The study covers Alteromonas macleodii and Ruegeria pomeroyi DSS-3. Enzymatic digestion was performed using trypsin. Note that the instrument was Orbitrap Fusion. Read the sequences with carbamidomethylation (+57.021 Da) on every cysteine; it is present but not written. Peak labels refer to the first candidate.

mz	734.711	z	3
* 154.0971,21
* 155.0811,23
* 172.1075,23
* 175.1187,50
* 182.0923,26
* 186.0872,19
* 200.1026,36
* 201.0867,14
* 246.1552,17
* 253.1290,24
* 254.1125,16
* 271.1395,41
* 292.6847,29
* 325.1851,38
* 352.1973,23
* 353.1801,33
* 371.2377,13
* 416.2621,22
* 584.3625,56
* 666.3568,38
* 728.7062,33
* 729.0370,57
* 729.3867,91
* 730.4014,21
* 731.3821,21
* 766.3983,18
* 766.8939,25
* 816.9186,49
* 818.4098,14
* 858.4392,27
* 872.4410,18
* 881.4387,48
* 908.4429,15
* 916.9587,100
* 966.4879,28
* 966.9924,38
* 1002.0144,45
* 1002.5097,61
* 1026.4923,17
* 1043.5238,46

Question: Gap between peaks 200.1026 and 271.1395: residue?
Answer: The interval measures 71.0369 and matches alanine (A), residue mass 71.0371.

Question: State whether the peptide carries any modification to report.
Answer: No, none.

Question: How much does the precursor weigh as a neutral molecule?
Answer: Evaluating 3 × (m/z − 1.00728) gives 2201.111 Da.

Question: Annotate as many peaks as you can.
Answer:
175.1187: y(1) +R
371.2377: y(3) +PV
584.3625: y(5) +GR
292.6847: y(5)^2
666.3568: y(12)^2
766.3983: y(14)^2 +AE
816.9186: y(15)^2 +T
881.4387: y(16)^2 +E
916.9587: y(17)^2 +A
966.4879: y(18)^2 +V
1002.0144: y(19)^2 +A
200.1026: b(2) +QA
271.1395: b(3) +A
872.4410: y(16)-H2O^2
908.4429: y(17)-NH3^2
182.0923: b(2)-H2O
253.1290: b(3)-H2O
254.1125: b(3)-NH3
352.1973: b(4)-H2O
353.1801: b(4)-NH3
172.1075: a(2)
728.7062: parent-H2O^3
729.0370: parent-NH3^3
201.0867: internal AE
766.8939: y(14)^2 iso1
966.9924: y(18)^2 iso1
1002.5097: y(19)^2 iso1

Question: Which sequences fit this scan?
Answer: QAAVAETAEGYAVELDGRPVR
Certainty: very strong, 99%

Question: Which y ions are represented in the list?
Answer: y1, y3, y5, y12, y14, y15, y16, y17, y18 and y19.

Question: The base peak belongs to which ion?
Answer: Ion y(17)^2 is the peak at m/z 916.9587: the last 17 residues (AETAEGYAVELDGRPVR), charge 2+.

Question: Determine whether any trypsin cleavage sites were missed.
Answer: Zero.

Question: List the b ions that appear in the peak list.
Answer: b2 and b3.